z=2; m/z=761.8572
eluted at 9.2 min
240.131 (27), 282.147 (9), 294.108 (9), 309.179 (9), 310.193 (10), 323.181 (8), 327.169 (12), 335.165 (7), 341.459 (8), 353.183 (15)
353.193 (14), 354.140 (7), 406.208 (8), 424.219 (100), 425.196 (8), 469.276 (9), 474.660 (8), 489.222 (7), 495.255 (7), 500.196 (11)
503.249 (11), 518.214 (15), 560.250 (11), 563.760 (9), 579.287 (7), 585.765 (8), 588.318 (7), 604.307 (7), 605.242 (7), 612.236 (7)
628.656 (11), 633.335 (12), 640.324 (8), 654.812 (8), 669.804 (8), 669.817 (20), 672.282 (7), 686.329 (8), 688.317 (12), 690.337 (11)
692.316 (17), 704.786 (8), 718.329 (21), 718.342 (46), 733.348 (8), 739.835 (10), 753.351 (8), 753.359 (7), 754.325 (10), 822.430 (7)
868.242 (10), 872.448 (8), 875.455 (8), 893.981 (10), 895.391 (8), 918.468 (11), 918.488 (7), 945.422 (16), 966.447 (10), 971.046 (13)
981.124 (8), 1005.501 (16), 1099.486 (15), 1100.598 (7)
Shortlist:
* SPPAAPGPKDSPGETD (firm)
Molecular formula: C64H99N17O26
Mass error: +3.4 ppm
Cleavages seen: 8 of 15
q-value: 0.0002
Protein: Glutaminase kidney isoform, mitochondrial (Gls, D3Z7P3)
Residues whose order the peaks leave open: P6-G7, P8-D10, P12-D16
Fragment annotation:
ion	m/z
y(5)	518.21
y(6)	605.24
y(9)	945.42
y(11)	1099.49
y(12)(2+)	585.77
y(14)(2+)	669.82
y(15)(2+)	718.34
b(3)	282.15
b(4)	353.18
b(5)	424.22
b(10)	918.47
b(11)	1005.50
b(11)(2+)	503.25
y(5)-H2O	500.20
b(4)-H2O	335.17
b(5)-H2O	406.21
b(15)-H2O(2+)	686.33
precursor-NH3(2+)	753.35
internal-PGPKD	495.26

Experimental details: Sample source (organism): Mus musculus. Protease treatment was omitted before the peptides were measured. The instrument was timsTOF HT.